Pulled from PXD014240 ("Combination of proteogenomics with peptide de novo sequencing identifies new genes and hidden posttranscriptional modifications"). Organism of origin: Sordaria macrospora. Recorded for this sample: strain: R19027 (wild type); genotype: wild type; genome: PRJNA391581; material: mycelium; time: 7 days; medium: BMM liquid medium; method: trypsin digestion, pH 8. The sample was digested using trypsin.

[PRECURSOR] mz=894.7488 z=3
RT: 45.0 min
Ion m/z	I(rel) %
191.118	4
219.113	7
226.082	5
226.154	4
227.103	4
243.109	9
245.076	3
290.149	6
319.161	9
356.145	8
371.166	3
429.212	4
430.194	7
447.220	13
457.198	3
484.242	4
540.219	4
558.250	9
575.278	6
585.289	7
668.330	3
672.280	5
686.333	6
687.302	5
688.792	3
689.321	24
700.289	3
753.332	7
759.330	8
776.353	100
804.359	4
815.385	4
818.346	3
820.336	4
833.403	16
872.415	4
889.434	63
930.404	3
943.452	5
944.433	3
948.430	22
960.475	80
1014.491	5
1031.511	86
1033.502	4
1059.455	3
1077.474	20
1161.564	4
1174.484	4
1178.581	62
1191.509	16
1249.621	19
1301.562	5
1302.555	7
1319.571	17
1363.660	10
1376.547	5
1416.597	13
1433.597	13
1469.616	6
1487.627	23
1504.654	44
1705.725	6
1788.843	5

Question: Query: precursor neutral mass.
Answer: M = (m/z − 1.00728) × 3 = 2681.225 Da.

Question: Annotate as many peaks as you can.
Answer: 319.161 -> y3 +GDK | 447.220 -> y4 +Q | 575.278 -> y5 +Q | 689.321 -> y6 +N | 776.353 -> y7 +S | 889.434 -> y8 +I | 960.475 -> y9 +A | 1031.511 -> y10 +A | 1178.581 -> y11 +F | 1249.621 -> y12 +A | 1363.660 -> y13 +N | 226.154 -> b2 +KP | 484.242 -> b4 +EE | 585.289 -> b5 +T | 686.333 -> b6 +T | 833.403 -> b7 +F | 948.430 -> b8 +D | 1077.474 -> b9 +E | 1191.509 -> b10 +N | 1319.571 -> b11 +Q | 1504.654 -> b13 +NA | 429.212 -> y4-H2O | 430.194 -> y4-NH3 | 558.250 -> y5-NH3 | 759.330 -> y7-NH3 | 872.415 -> y8-NH3 | 943.452 -> y9-NH3 | 1014.491 -> y10-NH3 | 1161.564 -> y11-NH3 | 668.330 -> b6-H2O | 1059.455 -> b9-H2O | 1174.484 -> b10-NH3 | 1301.562 -> b11-H2O | 1302.555 -> b11-NH3 | 1416.597 -> b12-NH3 | 1487.627 -> b13-NH3 | 1705.725 -> b15-NH3 | 191.118 -> internal AF-CO | 219.113 -> internal AF | 227.103 -> internal PE | 243.109 -> internal NQ | 245.076 -> internal DE | 290.149 -> internal AFA | 356.145 -> internal PEE | 371.166 -> internal NQQ

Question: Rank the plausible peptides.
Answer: KPEETTFDENQNAFAAISNQQGDK (confident, 99%)

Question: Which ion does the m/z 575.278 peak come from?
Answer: Ion: y5. m/z: 575.278. Corresponds to the last 5 residues (QQGDK), charge 1+.

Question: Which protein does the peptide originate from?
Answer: Fucose-specific lectin (SMACR_08704, A0A8S8ZP26), residues 104 to 127.

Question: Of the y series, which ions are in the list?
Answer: y3, y4, y5, y6, y7, y8, y9, y10, y11, y12 and y13.

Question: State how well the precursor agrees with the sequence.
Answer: Theoretical m/z = 894.7474, thus error = +1.5 ppm.